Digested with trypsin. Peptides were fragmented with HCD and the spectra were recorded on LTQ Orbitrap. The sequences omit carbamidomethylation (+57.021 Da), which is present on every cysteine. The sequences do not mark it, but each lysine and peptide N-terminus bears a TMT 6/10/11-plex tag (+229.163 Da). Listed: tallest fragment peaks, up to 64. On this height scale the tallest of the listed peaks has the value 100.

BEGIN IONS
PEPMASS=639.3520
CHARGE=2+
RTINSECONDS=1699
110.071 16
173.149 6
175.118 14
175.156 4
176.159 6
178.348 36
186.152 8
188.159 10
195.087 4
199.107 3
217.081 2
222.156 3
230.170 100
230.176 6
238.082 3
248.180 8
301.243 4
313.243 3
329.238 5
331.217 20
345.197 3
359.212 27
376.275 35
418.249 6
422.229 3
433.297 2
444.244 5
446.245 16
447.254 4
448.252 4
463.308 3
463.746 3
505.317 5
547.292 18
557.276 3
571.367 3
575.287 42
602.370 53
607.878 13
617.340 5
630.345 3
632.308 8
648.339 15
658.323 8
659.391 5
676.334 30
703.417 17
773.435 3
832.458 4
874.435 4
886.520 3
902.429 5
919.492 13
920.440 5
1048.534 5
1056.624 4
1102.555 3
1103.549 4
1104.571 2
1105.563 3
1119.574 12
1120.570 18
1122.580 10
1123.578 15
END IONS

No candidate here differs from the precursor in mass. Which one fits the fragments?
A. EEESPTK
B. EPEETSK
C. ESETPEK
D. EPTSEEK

Answer C: ESETPEK.

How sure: very strong, 99%
What each peak is: y1+ (376.28); y2+ (505.32); y3+ (602.37); y4+ (703.42); y5+ (832.46); y6+ (919.49); b1+ (359.21); b2+ (446.25); b3+ (575.29); b4+ (676.33); b6+ (902.43); b3-H2O+ (557.28); b4-H2O+ (658.32); a1+ (331.22); a2+ (418.25); a3+ (547.29); a4+ (648.34); a6+ (874.44); p-H2O++ (630.35); int. TP (199.11); int. SE (217.08); tag ion (230.17)